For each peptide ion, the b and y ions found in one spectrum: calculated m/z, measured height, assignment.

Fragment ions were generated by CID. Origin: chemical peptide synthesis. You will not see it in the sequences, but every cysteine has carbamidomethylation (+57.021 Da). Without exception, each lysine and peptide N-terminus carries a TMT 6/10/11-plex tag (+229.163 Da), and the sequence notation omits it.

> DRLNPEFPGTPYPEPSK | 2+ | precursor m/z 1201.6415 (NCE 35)
345.20 1 b1
376.28 13 y1
463.31 6 y2
501.30 3 b2
560.36 67 y3
614.38 1 b3
689.40 2 y4
727.39 1 b11 2+
728.43 23 b4
786.46 55 y5
808.92 1 b12 2+
825.48 3 b5
857.44 1 b13 2+
894.95 4 y14 2+
921.96 8 b14 2+
949.52 4 y6
951.50 3 y15 2+
954.52 43 b6
970.49 3 b15 2+
1014.01 6 b16 2+
1029.55 100 y16 2+
1046.57 37 y7
1101.59 67 b7
1147.62 10 y8
1204.64 2 y9
1255.66 5 b9
1301.69 59 y10
1356.71 25 b10
1448.76 23 y11
1453.76 2 b11
1616.83 40 b12
1674.86 24 y13
1713.88 3 b13
1788.90 2 y14
1842.92 52 b14
1939.98 2 b15

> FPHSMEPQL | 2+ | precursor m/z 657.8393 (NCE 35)
260.16 2 y2
349.69 3 b4 2+
357.21 44 y3
377.24 4 b1
415.22 1 b5 2+
479.74 16 b6 2+
486.26 3 y4
528.26 12 b7 2+
592.29 77 b8 2+
611.35 10 b3
617.30 1 y5
698.38 5 b4
704.33 2 y6
829.42 13 b5
938.44 5 y8
958.47 100 b6

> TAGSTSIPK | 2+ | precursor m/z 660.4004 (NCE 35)
331.22 7 b1
376.28 20 y1
402.26 7 b2
459.28 5 b3
459.78 2 y7 2+
473.33 100 y2
495.30 3 y8 2+
546.31 13 b4
586.41 11 y3
647.36 11 b5
673.44 6 y4
734.39 23 b6
774.49 9 y5
847.47 33 b7
861.52 4 y6
918.55 10 y7
944.53 4 b8
989.58 9 y8

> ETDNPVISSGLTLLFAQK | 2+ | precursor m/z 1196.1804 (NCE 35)
359.21 5 b1
376.28 10 y1
460.26 5 b2
504.33 12 y2
575.29 100 b3
653.90 1 y10 2+
689.33 44 b4
722.44 33 y4
786.38 22 b5
835.52 28 y5
885.45 56 b6
948.61 19 y6
998.54 59 b7
1017.08 1 y17 2+
1049.66 26 y7
1085.57 17 b8
1162.74 8 y8
1172.60 5 b9
1219.76 21 y9
1229.62 7 b10
1306.79 31 y10
1342.71 16 b11
1393.83 86 y11
1443.75 9 b12
1506.91 32 y12
1556.84 8 b13
1605.98 6 y13
1669.92 14 b14
1703.03 34 y14
1817.07 44 y15
1888.03 5 b16
1932.10 3 y16

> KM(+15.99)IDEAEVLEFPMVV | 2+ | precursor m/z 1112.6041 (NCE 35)
445.25 6 y4
587.43 2 b1
592.32 4 y5
646.35 12 b7 2+
695.89 16 b8 2+
721.36 2 y6
734.46 1 b2
752.43 17 b9 2+
816.95 80 b10 2+
834.44 3 y7
847.55 3 b3
890.48 100 b11 2+
933.51 2 y8
939.01 5 b12 2+
962.57 10 b4
1004.53 29 b13 2+
1054.06 56 b14 2+
1062.55 3 y9
1091.62 16 b5
1133.59 1 y10
1162.65 3 b6
1262.63 1 y11
1291.70 3 b7
1377.66 1 y12
1390.77 7 b8
1503.85 4 b9
1632.89 8 b10
1637.78 1 y14
1779.96 10 b11

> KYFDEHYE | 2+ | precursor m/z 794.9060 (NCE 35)
311.12 2 y2
448.18 6 y3
506.80 38 b4 2+
571.32 17 b5 2+
577.23 10 y4
587.43 6 b1
639.85 58 b6 2+
692.25 3 y5
721.38 100 b7 2+
750.49 5 b2
839.32 1 y6
897.56 4 b3
1002.38 3 y7
1012.59 45 b4
1141.63 14 b5
1278.69 2 b6

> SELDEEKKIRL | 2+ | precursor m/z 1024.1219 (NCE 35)
317.20 3 b1
401.29 2 y3
446.24 13 b2
558.41 10 y5 2+
559.33 7 b3
622.93 13 y6 2+
645.35 2 b7 2+
674.36 78 b4
687.45 100 y7 2+
744.96 12 y8 2+
758.54 9 y4
801.50 19 y9 2+
803.40 18 b5
823.98 9 b8 2+
866.02 10 y10 2+
880.52 12 b9 2+
932.44 27 b6
958.57 81 b10 2+
1115.80 34 y5
1244.85 21 y6
1289.70 5 b7
1373.89 61 y7
1488.92 10 y8
1602.00 8 y9
1646.96 6 b8
1731.04 4 y10
1760.04 6 b9

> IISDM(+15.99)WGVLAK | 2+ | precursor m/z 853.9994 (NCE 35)
343.25 24 b1
376.28 37 y1
447.31 32 y2
451.79 1 y6 2+
456.34 21 b2
525.30 2 y7 2+
543.37 10 b3
560.40 36 y3
582.82 1 y8 2+
626.33 1 y9 2+
658.40 100 b4
659.47 30 y4
682.88 1 y10 2+
716.49 32 y5
805.43 18 b5
902.57 16 y6
991.51 10 b6
1048.53 12 b7
1049.60 43 y7
1147.60 23 b8
1164.63 8 y8
1251.66 19 y9
1260.69 19 b9
1331.72 13 b10
1364.74 25 y10

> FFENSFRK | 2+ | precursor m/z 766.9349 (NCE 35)
376.28 97 y1
377.24 56 b1
383.74 1 y4 2+
440.76 40 y5 2+
505.29 11 y6 2+
524.31 33 b2
532.38 8 y2
578.82 15 y7 2+
579.30 31 b7 2+
653.35 85 b3
679.45 48 y3
854.42 20 b5
880.52 91 y5
1001.49 15 b6
1009.56 30 y6
1156.63 76 y7
1157.59 100 b7

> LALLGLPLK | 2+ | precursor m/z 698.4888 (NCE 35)
343.25 15 b1
376.28 34 y1
414.29 33 b2
489.36 11 y2
527.38 50 b3
586.41 100 y3
640.46 60 b4
756.52 59 y5
810.57 53 b6
869.60 44 y6
907.62 2 b7
982.69 16 y7
1020.70 10 b8
1053.72 15 y8

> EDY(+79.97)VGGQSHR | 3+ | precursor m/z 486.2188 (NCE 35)
156.59 4 y2 2+
175.12 32 y1
200.11 6 y3 2+
264.14 3 y4 2+
292.65 22 y5 2+
312.18 38 y2
321.16 55 y6 2+
359.21 13 b1
370.69 13 y7 2+
399.21 58 y3
474.24 81 b2
527.27 17 y4
549.72 6 y9 2+
584.29 43 y5
641.31 100 y6
641.77 43 b9 2+
717.27 68 b3
740.38 1 y7
816.34 35 b4
873.36 29 b5
930.38 7 b6
1058.44 3 b7

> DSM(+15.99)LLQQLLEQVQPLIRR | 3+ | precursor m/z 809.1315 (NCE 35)
345.20 20 b1
505.32 100 y8 2+
654.44 20 y5
692.35 40 b4
782.50 40 y6
867.52 20 y14 2+
924.06 20 y15 2+
933.49 20 b6
997.58 40 y16 2+
1009.63 100 y8
1041.10 40 y17 2+
1061.55 20 b7
1126.14 80 b17 2+